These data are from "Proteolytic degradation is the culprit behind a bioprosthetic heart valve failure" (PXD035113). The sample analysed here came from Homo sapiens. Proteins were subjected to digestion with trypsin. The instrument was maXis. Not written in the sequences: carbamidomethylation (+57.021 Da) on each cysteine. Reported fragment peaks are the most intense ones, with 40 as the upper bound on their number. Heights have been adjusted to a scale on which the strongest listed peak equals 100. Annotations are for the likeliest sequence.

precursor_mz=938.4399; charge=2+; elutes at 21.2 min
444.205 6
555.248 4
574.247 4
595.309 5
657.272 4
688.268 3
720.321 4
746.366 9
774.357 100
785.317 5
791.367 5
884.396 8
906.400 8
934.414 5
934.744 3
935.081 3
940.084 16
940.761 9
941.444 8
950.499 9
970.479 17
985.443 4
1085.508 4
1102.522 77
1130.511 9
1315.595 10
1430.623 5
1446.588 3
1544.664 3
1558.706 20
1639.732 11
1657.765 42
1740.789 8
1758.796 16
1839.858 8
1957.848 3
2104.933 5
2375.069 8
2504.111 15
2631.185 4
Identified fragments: 774.36 (b6), 1102.52 (y10), 970.48 (b8), 1758.80 (b15), 1639.73 (b14-H2O), 1315.60 (b11), 1130.51 (b9), 746.37 (y7), 1740.79 (b15-H2O), 906.40 (y8), 1430.62 (b12), 1085.51 (y10-NH3), 574.25 (b4), 657.27 (internal PVCGQD)
Best match: RQECSIPVCGQDQVTV
Confidence in the match: firm
PTMs: only the fixed ones | Formula: C75H126N24O28S2 | Calculated mass: 1874.8615 Da | Precursor error: +2.0 ppm | Matched intensity: 58% | Bonds covered: 7 of 15 | Source protein: Prothrombin (F2, P00734) | Location: 178-193 | Termini: one end was not made by the enzyme | Stretches of unproven order: R1-C4, S5-I6, P7-V8, G10-Q11, Q13-T15